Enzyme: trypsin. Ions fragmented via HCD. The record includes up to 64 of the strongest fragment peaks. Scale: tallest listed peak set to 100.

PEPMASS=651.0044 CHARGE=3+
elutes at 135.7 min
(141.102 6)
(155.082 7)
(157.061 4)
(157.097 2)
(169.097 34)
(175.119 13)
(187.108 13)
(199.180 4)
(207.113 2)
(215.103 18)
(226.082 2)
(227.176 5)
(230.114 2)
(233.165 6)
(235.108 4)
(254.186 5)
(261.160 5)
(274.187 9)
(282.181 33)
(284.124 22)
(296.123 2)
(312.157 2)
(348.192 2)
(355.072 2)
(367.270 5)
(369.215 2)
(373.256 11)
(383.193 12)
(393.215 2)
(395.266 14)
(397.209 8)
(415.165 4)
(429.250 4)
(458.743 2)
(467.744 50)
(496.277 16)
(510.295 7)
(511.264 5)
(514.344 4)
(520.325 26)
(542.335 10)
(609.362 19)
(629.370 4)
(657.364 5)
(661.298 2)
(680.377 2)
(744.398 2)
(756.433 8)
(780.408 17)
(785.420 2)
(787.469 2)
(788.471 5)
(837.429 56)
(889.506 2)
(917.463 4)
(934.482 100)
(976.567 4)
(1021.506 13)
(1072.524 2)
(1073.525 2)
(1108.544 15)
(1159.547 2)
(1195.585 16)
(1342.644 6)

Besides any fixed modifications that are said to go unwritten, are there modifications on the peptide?
Modifications to report: none.

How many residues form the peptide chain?
Peptide length = 18 residues.

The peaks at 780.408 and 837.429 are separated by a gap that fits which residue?
Difference 57.021, in line with glycine (G) (residue mass 57.021).

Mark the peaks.
y8 = 934.482, y7 = 837.429, y8++ = 467.744, PA internal = 169.097, PAI internal = 282.181, y4 = 520.325, DPA internal = 284.124, b6 = 609.362, b2 = 215.103, y6 = 780.408, y11 = 1195.585, b5 = 496.277, y10 = 1108.544, PAIL internal = 395.266, y1 = 175.119, y9 = 1021.506, a2 = 187.108, b4 = 383.193, y3 = 373.256, PAILF internal = 542.335, y2 = 274.187, b7 = 756.433, DPAI internal = 397.209, PG internal = 155.082, y12 = 1342.644, LF-CO internal = 233.165, PA-CO internal = 141.102, y9++ = 511.264, IL internal = 227.176, LF internal = 261.160, FS internal = 235.108, y8-NH3 = 917.463, PGEM internal = 415.165, IL-CO internal = 199.180, PAILFS internal = 629.370, FS-CO internal = 207.113, b3 = 312.157, LFS internal = 348.192, y8-H2O++ = 458.743, PGEMFV internal = 661.298

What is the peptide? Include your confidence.
VDPAILFSSSPGEMFVVR 99%

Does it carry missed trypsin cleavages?
The peptide contains none.